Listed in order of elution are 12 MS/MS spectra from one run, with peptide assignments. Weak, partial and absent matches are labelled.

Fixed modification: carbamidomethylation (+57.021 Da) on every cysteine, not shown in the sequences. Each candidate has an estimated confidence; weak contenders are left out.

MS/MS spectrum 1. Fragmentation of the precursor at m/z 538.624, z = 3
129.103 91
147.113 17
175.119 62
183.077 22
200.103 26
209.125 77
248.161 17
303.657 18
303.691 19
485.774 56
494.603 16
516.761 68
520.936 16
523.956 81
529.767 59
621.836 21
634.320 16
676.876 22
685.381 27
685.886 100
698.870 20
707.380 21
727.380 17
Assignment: unassigned

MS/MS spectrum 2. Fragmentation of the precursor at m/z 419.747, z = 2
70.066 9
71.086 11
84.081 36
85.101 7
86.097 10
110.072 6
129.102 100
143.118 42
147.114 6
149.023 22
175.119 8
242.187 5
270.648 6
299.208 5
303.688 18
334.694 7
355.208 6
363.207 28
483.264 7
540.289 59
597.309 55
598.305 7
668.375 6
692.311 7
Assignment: not identified

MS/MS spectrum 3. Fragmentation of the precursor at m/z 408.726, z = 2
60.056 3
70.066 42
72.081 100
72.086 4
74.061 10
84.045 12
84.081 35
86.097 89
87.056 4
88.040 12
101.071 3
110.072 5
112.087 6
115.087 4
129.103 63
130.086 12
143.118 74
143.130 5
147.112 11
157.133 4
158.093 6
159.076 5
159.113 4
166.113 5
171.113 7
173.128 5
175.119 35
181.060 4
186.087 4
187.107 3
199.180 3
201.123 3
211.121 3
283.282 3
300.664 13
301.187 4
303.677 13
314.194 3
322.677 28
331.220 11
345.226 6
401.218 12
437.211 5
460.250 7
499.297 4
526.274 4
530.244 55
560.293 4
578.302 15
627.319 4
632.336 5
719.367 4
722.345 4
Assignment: no peptide assigned

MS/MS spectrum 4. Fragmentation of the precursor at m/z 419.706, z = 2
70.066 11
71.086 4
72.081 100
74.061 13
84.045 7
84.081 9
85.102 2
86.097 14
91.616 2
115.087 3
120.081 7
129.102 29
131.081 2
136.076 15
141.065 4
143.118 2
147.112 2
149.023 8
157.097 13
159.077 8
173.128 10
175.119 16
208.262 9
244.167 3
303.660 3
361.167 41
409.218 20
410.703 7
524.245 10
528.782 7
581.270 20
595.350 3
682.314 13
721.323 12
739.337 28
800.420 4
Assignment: VGTDGSFR (0.75); alternatively VGTGDSFR (0.05); alternatively another sequence or form (0.20)
The order of two neighbouring residues is in doubt.
Peak assignments (best match): 72.081 (imm. V) | 74.061 (imm. T) | 120.081 (imm. F) | 129.102 (a2) | 131.081 (int GT-CO) | 141.065 (int GT-H2O) | 157.097 (b2) | 159.077 (int GT) | 175.119 (y1) | 361.167 (y7-H2O++) | 409.218 (y3) | 410.703 (precursor-H2O++) | 581.270 (y5) | 682.314 (y6) | 721.323 (y7-H2O) | 739.337 (y7)

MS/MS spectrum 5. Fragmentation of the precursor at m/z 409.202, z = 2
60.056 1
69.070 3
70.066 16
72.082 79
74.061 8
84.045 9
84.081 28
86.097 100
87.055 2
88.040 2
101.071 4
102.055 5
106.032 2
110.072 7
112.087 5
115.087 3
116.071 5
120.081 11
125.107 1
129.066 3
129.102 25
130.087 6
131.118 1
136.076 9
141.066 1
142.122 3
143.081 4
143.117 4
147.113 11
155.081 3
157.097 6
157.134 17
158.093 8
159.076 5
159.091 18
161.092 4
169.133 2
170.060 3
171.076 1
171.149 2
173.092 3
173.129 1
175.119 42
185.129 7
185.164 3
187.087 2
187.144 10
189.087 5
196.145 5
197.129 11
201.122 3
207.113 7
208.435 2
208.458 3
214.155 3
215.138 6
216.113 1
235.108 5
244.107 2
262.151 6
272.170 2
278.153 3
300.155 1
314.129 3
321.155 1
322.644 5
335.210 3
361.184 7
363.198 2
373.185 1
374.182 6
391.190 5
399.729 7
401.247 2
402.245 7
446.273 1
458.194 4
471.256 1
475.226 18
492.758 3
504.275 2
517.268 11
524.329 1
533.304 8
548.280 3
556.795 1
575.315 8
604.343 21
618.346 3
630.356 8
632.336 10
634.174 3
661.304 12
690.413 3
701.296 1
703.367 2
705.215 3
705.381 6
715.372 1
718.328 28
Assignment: VGWNGER (0.75); alternatively another sequence or form (0.25)
Peak assignments: 72.082 (imm. V) | 84.045 (imm. E-H2O) | 87.055 (imm. N) | 102.055 (imm. E) | 112.087 (imm. R-NH3) | 129.102 (a2) | 157.097 (b2) | 158.093 (y1-NH3) | 159.091 (imm. W) | 175.119 (y1) | 322.644 (y5-NH3++) | 361.184 (y3) | 458.194 (y4-NH3) | 475.226 (y4) | 661.304 (y5) | 701.296 (y6-NH3) | 718.328 (y6)

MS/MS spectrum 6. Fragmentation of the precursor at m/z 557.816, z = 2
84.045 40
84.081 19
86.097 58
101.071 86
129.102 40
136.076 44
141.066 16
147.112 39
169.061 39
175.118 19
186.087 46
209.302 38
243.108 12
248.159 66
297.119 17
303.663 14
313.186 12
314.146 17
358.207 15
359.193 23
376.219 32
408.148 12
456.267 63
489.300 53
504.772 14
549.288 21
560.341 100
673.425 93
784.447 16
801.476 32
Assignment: no reliable match

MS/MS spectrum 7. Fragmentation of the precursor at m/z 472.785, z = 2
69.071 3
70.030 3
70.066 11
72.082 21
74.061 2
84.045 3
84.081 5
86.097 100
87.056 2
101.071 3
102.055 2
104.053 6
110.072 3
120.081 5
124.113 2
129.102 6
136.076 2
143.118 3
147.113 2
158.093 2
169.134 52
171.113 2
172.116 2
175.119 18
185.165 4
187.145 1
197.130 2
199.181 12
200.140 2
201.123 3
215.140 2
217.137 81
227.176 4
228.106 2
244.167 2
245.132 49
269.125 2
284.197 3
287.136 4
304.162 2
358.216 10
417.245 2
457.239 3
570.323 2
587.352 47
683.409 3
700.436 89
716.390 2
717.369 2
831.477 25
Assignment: IMLIGLER (0.95)
PTMs: none; Bond coverage: 6 of 7; Order not shown by the fragments: I4-G5
Peak assignments: 84.045 (imm. E-H2O) | 86.097 (imm. L/I) | 102.055 (imm. E) | 104.053 (imm. M) | 143.118 (int IG-CO) | 158.093 (y1-NH3) | 171.113 (int IG) | 175.119 (y1) | 199.181 (int LI-CO) | 217.137 (a2) | 227.176 (int LI) | 245.132 (b2) | 284.197 (int LIG) | 287.136 (y2-NH3) | 304.162 (y2) | 358.216 (b3) | 417.245 (y3) | 457.239 (y4-NH3) | 570.323 (y5-NH3) | 587.352 (y5) | 683.409 (y6-NH3) | 700.436 (y6) | 831.477 (y7)

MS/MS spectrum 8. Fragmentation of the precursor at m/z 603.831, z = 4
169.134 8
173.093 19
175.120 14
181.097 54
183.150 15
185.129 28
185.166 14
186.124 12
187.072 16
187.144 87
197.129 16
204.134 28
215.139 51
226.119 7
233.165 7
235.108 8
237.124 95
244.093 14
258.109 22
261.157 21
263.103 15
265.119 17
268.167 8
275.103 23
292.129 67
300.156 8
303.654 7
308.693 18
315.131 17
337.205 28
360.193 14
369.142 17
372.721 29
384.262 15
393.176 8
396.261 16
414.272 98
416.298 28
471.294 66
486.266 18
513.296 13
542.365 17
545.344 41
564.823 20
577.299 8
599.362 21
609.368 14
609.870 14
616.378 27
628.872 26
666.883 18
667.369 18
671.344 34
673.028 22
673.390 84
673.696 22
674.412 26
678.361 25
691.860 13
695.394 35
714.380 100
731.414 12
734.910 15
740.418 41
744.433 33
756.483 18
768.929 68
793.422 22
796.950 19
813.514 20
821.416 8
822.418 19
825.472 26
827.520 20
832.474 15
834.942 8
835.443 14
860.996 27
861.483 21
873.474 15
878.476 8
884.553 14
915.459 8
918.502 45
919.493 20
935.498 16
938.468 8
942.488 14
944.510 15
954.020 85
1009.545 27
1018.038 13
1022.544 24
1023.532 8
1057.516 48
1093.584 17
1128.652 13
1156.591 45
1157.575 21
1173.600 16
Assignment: none found

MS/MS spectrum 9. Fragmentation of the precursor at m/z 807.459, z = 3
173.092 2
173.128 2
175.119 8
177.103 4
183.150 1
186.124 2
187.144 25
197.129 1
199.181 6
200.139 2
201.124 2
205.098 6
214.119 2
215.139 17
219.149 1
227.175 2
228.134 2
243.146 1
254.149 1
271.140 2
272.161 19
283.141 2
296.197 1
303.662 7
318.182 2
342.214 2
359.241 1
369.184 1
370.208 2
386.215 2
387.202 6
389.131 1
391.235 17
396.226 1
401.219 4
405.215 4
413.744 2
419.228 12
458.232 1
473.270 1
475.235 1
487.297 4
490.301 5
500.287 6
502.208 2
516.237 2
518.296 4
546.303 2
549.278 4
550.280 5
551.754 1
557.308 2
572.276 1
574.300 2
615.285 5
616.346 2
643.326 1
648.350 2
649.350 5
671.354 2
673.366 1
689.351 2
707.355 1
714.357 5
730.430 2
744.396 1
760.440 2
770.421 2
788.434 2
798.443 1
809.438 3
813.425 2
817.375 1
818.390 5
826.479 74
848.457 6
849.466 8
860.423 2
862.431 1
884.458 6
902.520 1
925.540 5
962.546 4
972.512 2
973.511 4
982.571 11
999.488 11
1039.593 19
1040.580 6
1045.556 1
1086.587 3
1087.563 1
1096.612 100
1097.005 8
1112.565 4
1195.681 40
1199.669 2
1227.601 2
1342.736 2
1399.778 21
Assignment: not identified
Part of the spectrum fits: TIGFVGGGVPIEQALR, 2+, precursor 807.46. Ions: 175.119 (y1) | 215.139 (b2) | 272.161 (b3) | 359.241 (y3) | 419.228 (b4) | 487.297 (y4) | 518.296 (b5) | 616.346 (y5) | 788.434 (b9) | 826.479 (y7) | 925.540 (y8) | 982.571 (y9) | 1039.593 (y10) | 1096.612 (y11) | 1195.681 (y12) | 1399.778 (y14)

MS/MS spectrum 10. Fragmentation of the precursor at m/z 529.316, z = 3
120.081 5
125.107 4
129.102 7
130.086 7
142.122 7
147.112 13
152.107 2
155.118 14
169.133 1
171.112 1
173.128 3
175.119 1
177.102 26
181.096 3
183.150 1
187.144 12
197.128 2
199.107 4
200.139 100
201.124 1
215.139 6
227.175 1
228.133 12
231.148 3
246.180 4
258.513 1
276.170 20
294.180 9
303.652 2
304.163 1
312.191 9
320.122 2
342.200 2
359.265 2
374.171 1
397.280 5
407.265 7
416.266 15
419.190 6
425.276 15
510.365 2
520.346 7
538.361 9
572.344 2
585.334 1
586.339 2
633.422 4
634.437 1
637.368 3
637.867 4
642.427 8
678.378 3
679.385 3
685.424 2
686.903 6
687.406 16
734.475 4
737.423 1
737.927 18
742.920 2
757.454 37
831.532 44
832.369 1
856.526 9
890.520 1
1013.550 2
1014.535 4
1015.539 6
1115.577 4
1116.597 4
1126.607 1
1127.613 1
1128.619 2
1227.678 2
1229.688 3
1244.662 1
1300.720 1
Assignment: unknown

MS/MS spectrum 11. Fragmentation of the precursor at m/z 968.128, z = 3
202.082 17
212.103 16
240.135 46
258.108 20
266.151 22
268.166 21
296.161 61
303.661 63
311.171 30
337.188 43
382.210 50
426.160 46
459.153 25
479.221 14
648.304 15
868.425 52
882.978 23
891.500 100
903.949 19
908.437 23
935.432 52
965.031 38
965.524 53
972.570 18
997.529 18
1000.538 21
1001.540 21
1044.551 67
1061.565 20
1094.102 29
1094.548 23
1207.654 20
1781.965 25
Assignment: unidentified

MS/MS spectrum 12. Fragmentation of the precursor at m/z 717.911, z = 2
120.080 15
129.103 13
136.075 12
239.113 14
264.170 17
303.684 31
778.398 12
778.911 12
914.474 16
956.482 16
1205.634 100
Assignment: KTGTNGRHPLPTR (0.55); alternatively another sequence or form (0.45)
Peak assignments: 1205.634 (y11)

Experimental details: organism=Burkholderia sp. H5.7(2011). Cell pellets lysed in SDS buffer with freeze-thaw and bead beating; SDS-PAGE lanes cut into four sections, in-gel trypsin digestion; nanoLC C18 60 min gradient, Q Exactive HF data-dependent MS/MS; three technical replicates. Experimental condition: strain: SRS-46; genome: SAMN08567954; material: cells; treatment: untreated (no uranium); dose: 0 µM uranium; time: 1 day; medium: 4 M medium with 0.04% yeast extract. The digestion used trypsin.